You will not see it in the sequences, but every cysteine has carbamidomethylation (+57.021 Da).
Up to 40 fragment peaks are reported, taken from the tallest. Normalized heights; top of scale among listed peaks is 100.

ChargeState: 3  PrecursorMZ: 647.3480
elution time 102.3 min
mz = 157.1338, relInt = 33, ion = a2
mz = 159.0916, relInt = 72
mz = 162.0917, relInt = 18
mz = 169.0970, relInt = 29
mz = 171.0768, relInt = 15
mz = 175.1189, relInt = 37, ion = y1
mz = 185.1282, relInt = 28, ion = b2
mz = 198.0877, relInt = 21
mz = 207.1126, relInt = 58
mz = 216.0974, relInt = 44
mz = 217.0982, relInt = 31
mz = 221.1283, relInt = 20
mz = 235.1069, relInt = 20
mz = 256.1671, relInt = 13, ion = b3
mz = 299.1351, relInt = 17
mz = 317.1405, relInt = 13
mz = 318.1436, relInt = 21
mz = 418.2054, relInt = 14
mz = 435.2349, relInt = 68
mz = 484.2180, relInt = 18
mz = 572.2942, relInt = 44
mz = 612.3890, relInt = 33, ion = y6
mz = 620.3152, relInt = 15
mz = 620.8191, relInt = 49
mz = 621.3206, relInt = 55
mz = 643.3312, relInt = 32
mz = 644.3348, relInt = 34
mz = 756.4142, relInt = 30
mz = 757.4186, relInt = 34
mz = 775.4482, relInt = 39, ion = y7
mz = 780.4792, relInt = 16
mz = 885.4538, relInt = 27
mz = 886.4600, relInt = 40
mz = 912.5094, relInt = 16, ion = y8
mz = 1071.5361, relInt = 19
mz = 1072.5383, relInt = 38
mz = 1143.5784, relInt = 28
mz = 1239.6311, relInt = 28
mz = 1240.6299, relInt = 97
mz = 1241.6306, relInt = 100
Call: ALAFAHGFNVHYGAVIPR
How sure: good
Competing matches: none
PTMs: none; Elemental formula: C92H134N26O21; Monoisotopic mass: 1939.0217 Da; Precursor mass error: +0.2 ppm; Share of listed intensity explained: 15%; Bonds covered: 6 of 17; From protein: Ketol-acid reductoisomerase (NADP(+)) (ilvC, Q1LPX7); Taxon: Cupriavidus metallidurans; Peptide ends: one end was not made by the enzyme

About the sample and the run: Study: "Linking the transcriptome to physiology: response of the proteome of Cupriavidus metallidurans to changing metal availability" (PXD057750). Origin (species): Cupriavidus metallidurans CH34. The digesting enzyme was trypsin. The peptide ions were fragmented by HCD; the mass spectrometer was Orbitrap Exploris 480.